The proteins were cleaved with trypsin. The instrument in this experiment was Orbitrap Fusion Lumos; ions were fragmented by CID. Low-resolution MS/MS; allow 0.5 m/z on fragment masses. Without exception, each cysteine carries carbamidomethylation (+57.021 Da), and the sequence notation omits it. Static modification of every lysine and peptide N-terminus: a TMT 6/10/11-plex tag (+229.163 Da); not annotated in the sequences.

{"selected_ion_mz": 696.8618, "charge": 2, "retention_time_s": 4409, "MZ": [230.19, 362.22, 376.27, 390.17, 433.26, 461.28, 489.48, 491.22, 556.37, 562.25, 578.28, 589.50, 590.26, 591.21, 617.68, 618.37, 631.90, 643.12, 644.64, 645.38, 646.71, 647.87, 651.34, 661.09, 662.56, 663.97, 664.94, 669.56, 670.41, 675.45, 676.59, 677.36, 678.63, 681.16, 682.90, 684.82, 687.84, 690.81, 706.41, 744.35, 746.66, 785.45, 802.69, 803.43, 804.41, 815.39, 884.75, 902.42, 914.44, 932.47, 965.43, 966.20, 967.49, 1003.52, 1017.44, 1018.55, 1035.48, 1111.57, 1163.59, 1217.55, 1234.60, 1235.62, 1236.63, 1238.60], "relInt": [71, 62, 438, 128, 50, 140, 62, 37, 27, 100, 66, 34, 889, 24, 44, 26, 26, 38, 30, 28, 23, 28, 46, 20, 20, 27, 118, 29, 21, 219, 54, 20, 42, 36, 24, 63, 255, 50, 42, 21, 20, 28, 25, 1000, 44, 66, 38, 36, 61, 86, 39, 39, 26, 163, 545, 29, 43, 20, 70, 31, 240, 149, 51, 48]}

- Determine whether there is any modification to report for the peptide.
  No modification to report.

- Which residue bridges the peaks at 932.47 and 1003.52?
  Gap 71.05: alanine (A), residue mass 71.04.

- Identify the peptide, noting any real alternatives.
  CAEPGASDK, 99%

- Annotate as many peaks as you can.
  803.43 is y6 | 590.26 is b3 | 1017.44 is b8 | 376.27 is y1 | 687.84 is precursor-H2O^2 | 1003.52 is y8 | 461.28 is b2 | 390.17 is b1 | 562.25 is a3 | 932.47 is y7 | 815.39 is b6 | 578.28 is y3 | 362.22 is a1 | 914.44 is y7-H2O | 433.26 is a2 | 804.41 is y6 iso1 | 706.41 is y5 | 491.22 is y2 | 902.42 is b7 | 1018.55 is b8 iso1 | 785.45 is y6-H2O | 591.21 is b3 iso1 | 744.35 is b5

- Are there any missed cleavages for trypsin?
  No missed sites.

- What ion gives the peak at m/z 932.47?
  Peak at m/z 932.47, assigned y7: the last 7 residues (EPGASDK), charge 1+.